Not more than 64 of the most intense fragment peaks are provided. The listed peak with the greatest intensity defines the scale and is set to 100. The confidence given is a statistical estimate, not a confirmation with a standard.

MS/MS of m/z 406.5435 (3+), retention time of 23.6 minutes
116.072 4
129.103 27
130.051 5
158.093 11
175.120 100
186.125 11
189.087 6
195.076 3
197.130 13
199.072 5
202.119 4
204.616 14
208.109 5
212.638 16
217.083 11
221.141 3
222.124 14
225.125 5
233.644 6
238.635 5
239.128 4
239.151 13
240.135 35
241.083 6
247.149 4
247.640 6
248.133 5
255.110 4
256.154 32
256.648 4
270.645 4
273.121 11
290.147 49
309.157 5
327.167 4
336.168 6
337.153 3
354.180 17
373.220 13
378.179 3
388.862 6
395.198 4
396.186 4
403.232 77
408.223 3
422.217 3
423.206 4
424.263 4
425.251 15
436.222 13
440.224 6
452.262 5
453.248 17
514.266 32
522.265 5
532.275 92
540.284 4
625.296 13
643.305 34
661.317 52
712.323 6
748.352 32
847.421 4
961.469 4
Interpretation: QKNVSEELDR
Assignment confidence: 0.99
Close rivals: none found
Chemical formula: C49H84N16O20
Calculated monoisotopic mass: 1216.6048 Da
Share of listed intensity explained: 66%
Bond coverage: 8 of 9
Assignments: 175.12 = y1+ +R; 290.15 = y2+ +D; 403.23 = y3+ +L; 202.12 = y3++; 532.28 = y4+ +E; 661.32 = y5+ +E; 748.35 = y6+ +S; 847.42 = y7+ +V; 961.47 = y8+ +N; 158.09 = y1-NH3+; 273.12 = y2-NH3+; 514.27 = y4-H2O+; 643.31 = y5-H2O+; 239.15 = b2-H2O+; 240.14 = b2-NH3+; 354.18 = b3-NH3+; 452.26 = b4-H2O+; 453.25 = b4-NH3+; 540.28 = b5-NH3+; 270.65 = b5-NH3++; 189.09 = internal-SE-CO; 199.07 = internal-SE-H2O; 217.08 = internal-SE

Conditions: Sample from Homo sapiens. Proteolysis was carried out with trypsin. Tandem mass spectra were obtained by HCD.